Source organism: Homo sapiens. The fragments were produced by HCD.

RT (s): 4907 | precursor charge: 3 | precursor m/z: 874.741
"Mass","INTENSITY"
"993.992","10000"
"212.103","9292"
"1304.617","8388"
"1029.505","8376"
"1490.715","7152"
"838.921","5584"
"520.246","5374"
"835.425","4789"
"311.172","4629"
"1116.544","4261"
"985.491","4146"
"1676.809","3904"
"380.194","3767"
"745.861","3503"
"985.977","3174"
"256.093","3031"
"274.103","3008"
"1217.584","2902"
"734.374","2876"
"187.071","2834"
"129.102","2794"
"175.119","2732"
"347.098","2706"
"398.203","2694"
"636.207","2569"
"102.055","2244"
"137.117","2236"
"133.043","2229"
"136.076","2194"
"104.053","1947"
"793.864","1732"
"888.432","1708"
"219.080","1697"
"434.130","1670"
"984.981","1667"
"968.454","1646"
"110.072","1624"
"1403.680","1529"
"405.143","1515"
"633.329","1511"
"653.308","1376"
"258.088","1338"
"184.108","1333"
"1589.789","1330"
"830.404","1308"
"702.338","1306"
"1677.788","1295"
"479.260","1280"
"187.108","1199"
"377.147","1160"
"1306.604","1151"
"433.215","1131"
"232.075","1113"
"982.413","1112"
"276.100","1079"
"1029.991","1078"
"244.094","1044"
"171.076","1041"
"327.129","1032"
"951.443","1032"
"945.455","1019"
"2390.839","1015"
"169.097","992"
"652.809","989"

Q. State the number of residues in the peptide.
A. The peptide is 27 residues long.

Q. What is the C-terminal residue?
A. Glycine, symbol G.

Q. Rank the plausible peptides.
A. MSGEC(+57.02)APNVSVSVSTSHTTISGGGSRG
Match confidence: high
Lower-ranked matches: none close

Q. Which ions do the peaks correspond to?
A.
y5: 433.215
y11: 1029.505
y12: 1116.544
y13: 1217.584
y14: 1304.617
y14 2+: 652.809
y15: 1403.680
y15 2+: 702.338
y16: 1490.715
y16 2+: 745.861
y17: 1589.789
y18: 1676.809
y18 2+: 838.921
y19 2+: 888.432
y20 2+: 945.455
y21 2+: 993.992
b2: 219.080
b3: 276.100
b4: 405.143
b6: 636.207
y18-NH3 2+: 830.404
y21-H2O 2+: 984.981
y21-NH3 2+: 985.491
b3-H2O: 258.088
a4: 377.147
int(AP): 169.097
int(PN-CO): 184.108
int(GE): 187.071
int(VS): 187.108
int(PN): 212.103
int(C(+57.02)A): 232.075
int(SGE-H2O): 256.093
int(SGE): 274.103
int(PNV): 311.172
int(GEC(+57.02)): 347.098
int(PNVS): 398.203
int(SGEC(+57.02)): 434.130
E immonium: 102.055
M immonium: 104.053
H immonium: 110.072
C(cam) immonium: 133.043
y14 2+ isotope: 653.308